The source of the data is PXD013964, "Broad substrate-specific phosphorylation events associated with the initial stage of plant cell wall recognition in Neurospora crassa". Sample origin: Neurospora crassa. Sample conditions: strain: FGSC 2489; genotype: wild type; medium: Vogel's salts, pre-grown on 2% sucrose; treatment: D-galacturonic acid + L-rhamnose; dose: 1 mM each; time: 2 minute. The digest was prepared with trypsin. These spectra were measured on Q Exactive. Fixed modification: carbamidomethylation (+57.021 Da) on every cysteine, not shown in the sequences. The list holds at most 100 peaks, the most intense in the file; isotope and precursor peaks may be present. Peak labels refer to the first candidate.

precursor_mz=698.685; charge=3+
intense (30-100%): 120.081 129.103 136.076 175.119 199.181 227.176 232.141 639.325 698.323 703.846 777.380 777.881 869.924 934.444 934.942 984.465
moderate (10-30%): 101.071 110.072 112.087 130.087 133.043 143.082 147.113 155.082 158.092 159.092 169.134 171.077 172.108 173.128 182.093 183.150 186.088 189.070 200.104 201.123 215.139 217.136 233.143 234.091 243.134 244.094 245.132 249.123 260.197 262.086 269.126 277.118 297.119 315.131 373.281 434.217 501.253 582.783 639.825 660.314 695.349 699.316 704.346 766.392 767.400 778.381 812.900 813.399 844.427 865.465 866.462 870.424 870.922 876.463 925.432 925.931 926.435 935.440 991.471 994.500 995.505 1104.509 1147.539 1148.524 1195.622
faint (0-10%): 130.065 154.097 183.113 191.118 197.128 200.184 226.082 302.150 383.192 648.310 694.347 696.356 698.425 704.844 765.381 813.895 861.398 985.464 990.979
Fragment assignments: 175.119 is y(1)+, 434.217 is y(3)+, 660.314 is y(5)+, 501.253 is y(9)++, 582.783 is y(10)++, 639.325 is y(11)++, 703.846 is y(12)++, 777.380 is y(13)++, 812.900 is y(14)++, 869.924 is y(15)++, 934.444 is y(16)++, 990.979 is y(17)++, 227.176 is b(2)+, 766.392 is b(14)++, 158.092 is y(1)-NH3+, 984.465 is y(9)-NH3+, 1147.539 is y(10)-NH3+, 925.432 is y(16)-H2O++, 925.931 is y(16)-NH3++, 199.181 is a(2)+, 186.088 is int. NA, 215.139 is int. LE-CO, 226.082 is int. EN-H2O, 243.134 is int. LE, 244.094 is int. EN, 249.123 is int. FE-CO, 277.118 is int. FE, 297.119 is int. ENA-H2O, 315.131 is int. ENA, 101.071 is immonium Q, 112.087 is immonium R-NH3, 120.081 is immonium F, 136.076 is immonium Y, 200.184 is a(2)+ 13C, 639.825 is y(11)++ 13C, 704.346 is y(12)++ 13C, 704.844 is y(12)++ 13C2, 777.881 is y(13)++ 13C, 778.381 is y(13)++ 13C2, 813.399 is y(14)++ 13C, 813.895 is y(14)++ 13C2, 870.424 is y(15)++ 13C, 870.922 is y(15)++ 13C2, 926.435 is y(16)-NH3++ 13C, 934.942 is y(16)++ 13C, 935.440 is y(16)++ 13C2, 985.464 is y(9)-NH3+ 13C
Match: LLENAFELYGGARPEMQR (confidence 99%)
Formula: C92H144N26O28S; Matched intensity: 56%; Source protein: Bifunctional lycopene cyclase/phytoene synthase (al-2, P37295); Position in protein: 528-545; Organism: Neurospora crassa; Neutral mass: 2093.033 Da; Residues whose order the peaks leave open: G10-R13, M16-Q17